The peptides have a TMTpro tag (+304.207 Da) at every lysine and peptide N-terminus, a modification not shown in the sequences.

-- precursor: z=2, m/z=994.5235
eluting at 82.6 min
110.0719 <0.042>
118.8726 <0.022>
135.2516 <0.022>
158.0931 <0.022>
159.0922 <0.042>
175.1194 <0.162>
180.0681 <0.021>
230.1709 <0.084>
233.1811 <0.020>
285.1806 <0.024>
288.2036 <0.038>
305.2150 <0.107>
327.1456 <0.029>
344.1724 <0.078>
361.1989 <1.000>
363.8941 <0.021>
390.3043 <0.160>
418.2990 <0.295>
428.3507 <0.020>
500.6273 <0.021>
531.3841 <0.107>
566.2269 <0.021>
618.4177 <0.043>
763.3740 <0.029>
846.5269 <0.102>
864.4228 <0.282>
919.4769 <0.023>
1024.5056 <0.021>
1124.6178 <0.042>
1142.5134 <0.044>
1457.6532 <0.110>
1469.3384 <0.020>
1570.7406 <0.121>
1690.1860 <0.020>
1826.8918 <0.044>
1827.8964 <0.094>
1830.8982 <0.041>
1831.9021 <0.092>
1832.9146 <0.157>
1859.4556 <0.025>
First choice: IISVEYDTSLSDWR [confident]
Mods: only the fixed ones
Chemical formula: C83[13C]7H139N19[15N]2O29
Precursor mass error: +5.1 ppm
Cleavages seen: 8 of 13
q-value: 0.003
Precursor neutral mass: 1987.032 Da
Ion assignments:
110.0719 <0.042> unknown
118.8726 <0.022> unknown
135.2516 <0.022> unknown
158.0931 <0.022> y1-NH3
159.0922 <0.042> imm. W
175.1194 <0.162> y1
180.0681 <0.021> unknown
230.1709 <0.084> unknown
233.1811 <0.020> unknown
285.1806 <0.024> unknown
288.2036 <0.038> unknown
305.2150 <0.107> whole tag
327.1456 <0.029> unknown
344.1724 <0.078> y2-NH3
361.1989 <1.000> y2
363.8941 <0.021> unknown
390.3043 <0.160> a1
418.2990 <0.295> b1
428.3507 <0.020> unknown
500.6273 <0.021> unknown
531.3841 <0.107> b2
566.2269 <0.021> unknown
618.4177 <0.043> b3
763.3740 <0.029> y6
846.5269 <0.102> b5
864.4228 <0.282> y7
919.4769 <0.023> unknown
1024.5056 <0.021> unknown
1124.6178 <0.042> b7
1142.5134 <0.044> y9
1457.6532 <0.110> y12
1469.3384 <0.020> unknown
1570.7406 <0.121> y13
1690.1860 <0.020> unknown
1826.8918 <0.044> unknown
1827.8964 <0.094> unknown
1830.8982 <0.041> unknown
1831.9021 <0.092> unknown
1832.9146 <0.157> unknown
1859.4556 <0.025> unknown

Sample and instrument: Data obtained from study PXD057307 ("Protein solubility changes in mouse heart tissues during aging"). The sample comes from Mus musculus. The digesting enzyme was trypsin. Mass spectrometer Q Exactive HF, fragmentation HCD.